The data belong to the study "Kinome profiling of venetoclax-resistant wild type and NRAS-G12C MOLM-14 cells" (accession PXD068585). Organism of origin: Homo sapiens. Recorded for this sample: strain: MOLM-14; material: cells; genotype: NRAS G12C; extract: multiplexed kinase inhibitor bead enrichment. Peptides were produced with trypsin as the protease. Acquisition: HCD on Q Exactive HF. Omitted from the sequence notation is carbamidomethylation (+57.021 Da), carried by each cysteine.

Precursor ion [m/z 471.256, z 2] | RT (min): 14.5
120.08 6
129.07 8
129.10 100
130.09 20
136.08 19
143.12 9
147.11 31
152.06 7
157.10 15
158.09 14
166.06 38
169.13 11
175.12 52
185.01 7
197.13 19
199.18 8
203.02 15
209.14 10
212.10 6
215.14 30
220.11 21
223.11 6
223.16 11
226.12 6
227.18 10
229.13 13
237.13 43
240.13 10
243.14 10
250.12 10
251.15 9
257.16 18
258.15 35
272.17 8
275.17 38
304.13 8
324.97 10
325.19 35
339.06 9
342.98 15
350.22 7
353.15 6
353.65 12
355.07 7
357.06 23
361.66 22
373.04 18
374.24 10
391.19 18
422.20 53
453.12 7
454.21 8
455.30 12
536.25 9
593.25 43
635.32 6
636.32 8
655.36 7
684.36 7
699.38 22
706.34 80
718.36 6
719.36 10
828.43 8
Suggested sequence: LETNTHVK (0.30)
Precursor neutral mass: 940.497 Da
Fragment assignments:
129.10	y1-H2O
147.11	y1
215.14	a2
699.38	y6
130.09	y1-NH3
243.14	b2
828.43	y7